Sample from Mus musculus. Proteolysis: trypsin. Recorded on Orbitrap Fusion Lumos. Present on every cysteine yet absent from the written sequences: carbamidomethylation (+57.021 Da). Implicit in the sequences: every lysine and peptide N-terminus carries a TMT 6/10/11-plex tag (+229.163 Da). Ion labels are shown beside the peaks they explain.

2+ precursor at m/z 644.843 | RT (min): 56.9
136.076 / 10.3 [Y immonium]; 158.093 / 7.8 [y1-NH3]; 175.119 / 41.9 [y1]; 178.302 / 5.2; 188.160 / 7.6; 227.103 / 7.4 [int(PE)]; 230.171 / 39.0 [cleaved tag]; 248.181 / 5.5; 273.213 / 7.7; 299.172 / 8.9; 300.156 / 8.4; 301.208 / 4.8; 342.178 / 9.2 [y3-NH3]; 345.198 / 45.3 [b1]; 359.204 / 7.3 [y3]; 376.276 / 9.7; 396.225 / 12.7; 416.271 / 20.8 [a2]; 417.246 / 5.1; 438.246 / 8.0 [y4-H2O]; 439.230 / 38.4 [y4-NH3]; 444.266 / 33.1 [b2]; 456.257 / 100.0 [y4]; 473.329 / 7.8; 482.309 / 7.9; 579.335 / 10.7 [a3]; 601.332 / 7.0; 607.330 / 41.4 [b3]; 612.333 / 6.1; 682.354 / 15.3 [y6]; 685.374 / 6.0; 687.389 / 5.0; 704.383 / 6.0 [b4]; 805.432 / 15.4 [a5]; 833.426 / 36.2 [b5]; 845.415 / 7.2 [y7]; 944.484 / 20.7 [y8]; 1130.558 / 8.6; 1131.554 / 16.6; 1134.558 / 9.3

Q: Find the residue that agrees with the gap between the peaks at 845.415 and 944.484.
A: Gap 99.069: valine (V), residue mass 99.068.

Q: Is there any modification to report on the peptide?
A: The answer is no.

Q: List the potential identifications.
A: DVYPEPPSR - very high